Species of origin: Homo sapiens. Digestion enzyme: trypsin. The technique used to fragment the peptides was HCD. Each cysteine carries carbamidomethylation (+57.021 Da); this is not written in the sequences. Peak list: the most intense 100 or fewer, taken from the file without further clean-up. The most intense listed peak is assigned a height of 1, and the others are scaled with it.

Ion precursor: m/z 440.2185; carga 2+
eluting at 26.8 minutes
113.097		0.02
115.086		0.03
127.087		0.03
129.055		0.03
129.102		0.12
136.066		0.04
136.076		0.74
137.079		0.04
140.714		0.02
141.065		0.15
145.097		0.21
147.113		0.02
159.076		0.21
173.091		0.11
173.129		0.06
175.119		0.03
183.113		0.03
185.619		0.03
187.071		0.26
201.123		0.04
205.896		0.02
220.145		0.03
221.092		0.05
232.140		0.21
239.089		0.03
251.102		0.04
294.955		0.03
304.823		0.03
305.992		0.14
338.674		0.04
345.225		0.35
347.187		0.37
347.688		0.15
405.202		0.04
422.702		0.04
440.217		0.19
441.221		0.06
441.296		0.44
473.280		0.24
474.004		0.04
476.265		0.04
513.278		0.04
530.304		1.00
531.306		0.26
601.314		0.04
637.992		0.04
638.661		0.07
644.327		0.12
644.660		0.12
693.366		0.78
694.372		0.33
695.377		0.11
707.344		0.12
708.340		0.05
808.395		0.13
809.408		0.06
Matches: {"ADYGQLGR": "99%"}
Formula: C37H58N12O13 | Monoisotopic mass: 878.4246 Da | Backbone bonds with an ion: 7 of 7 | Taxon: Homo sapiens
Matched peaks:
| m/z | ion |
|---|---|
| 136.076 | imm(Y) |
| 137.079 | imm(Y) 13C |
| 159.076 | a2 |
| 175.119 | y1 |
| 187.071 | b2 |
| 221.092 | int(YG) |
| 232.140 | y2 |
| 338.674 | y6-NH3++ |
| 345.225 | y3 |
| 347.187 | y6++ |
| 347.688 | y6++ 13C |
| 440.217 | precursor++ |
| 473.280 | y4 |
| 513.278 | y5-NH3 |
| 530.304 | y5 |
| 531.306 | y5 13C |
| 693.366 | y6 |
| 694.372 | y6 13C |
| 695.377 | y6 13C2 |
| 808.395 | y7 |